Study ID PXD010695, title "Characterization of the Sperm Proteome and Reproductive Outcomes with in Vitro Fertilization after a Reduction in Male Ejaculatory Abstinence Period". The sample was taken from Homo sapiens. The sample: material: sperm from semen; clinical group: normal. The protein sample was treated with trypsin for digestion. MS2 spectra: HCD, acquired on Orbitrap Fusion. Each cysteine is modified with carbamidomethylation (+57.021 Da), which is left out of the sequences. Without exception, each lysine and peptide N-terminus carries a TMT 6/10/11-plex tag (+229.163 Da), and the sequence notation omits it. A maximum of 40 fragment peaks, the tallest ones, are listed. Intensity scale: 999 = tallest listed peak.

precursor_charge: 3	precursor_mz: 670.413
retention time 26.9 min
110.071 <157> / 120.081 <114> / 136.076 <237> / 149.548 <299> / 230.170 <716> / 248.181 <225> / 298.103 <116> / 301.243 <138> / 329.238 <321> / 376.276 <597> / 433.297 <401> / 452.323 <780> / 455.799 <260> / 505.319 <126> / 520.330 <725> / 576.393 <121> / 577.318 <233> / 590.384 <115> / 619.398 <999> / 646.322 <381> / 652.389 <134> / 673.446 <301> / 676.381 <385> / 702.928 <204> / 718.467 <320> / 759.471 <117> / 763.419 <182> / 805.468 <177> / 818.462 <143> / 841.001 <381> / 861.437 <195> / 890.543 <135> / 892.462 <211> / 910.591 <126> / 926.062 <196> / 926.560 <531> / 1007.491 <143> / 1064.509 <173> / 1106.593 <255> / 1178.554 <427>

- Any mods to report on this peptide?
  Yes. What should be reported: deamidation on N8.

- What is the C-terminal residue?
  K (lysine).

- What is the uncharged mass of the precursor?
  From (m/z − 1.00728) × 3 we get 2008.217 Da.

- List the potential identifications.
  1. VYLAEVSN(deam)GLKK | 98%

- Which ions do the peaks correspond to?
  imm(Y)	136.076
intact tag	230.170
a1	301.243
b1	329.238
y1	376.276
y4++	452.323
y9++	702.928
y10++	759.471
b5	805.468
y11++	841.001
b8	1106.593

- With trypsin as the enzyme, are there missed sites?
  1, C-terminal to K11.

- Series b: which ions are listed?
  b1, b5 and b8.